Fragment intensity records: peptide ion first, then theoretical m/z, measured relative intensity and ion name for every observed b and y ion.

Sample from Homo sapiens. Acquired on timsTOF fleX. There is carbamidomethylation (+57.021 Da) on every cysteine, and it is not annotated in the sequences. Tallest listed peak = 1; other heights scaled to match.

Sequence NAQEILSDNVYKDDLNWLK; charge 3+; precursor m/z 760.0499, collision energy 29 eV
314.15 : 0.239 b3
443.19 : 0.177 b4
556.27 : 0.536 b5
560.32 : 0.304 y4
597.81 : 0.293 y9²⁺
647.35 : 0.198 y10²⁺
669.36 : 0.461 b6
673.40 : 0.082 y5
704.37 : 0.341 y11²⁺
756.39 : 0.140 b7
761.88 : 0.208 y12²⁺
788.43 : 0.259 y6
803.37 : 0.167 b14²⁺
805.40 : 0.573 y13²⁺
861.94 : 1.000 y14²⁺
903.46 : 0.150 y7
916.94 : 0.205 b16²⁺
918.48 : 0.683 y15²⁺
983.00 : 0.481 y16²⁺
1047.03 : 0.580 y17²⁺
1082.55 : 0.198 y18²⁺
1084.53 : 0.171 b10
1194.62 : 0.136 y9
1609.79 : 0.235 y13

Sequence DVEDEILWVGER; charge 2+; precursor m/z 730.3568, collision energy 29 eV
304.16 : 0.198 y2
344.15 : 0.226 b3
361.18 : 0.201 y3
459.17 : 0.387 b4
460.25 : 0.350 y4
588.21 : 0.291 b5
646.33 : 1.000 y5
701.30 : 0.313 b6
759.41 : 0.464 y6
814.38 : 0.725 b7
872.50 : 0.499 y7
1000.46 : 0.180 b8
1001.54 : 0.158 y8
1099.53 : 0.146 b9
1116.57 : 0.136 y9
1156.55 : 0.149 b10
1245.61 : 0.251 y10

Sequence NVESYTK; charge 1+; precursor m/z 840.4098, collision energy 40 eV
343.16 : 0.633 b3
430.19 : 0.658 b4
498.26 : 0.519 y4
627.30 : 1.000 y5
694.30 : 0.848 b6
726.37 : 0.481 y6

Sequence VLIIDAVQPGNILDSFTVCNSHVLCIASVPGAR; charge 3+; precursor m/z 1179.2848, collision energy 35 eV
326.24 : 0.455 b3
724.46 : 0.831 b7
852.52 : 0.468 b8
1233.72 : 0.299 b12
1342.67 : 0.792 y25²⁺
1406.70 : 0.909 y26²⁺
1456.23 : 0.545 y27²⁺
1491.75 : 0.532 y28²⁺
1605.81 : 1.000 y30²⁺
1640.80 : 0.117 y15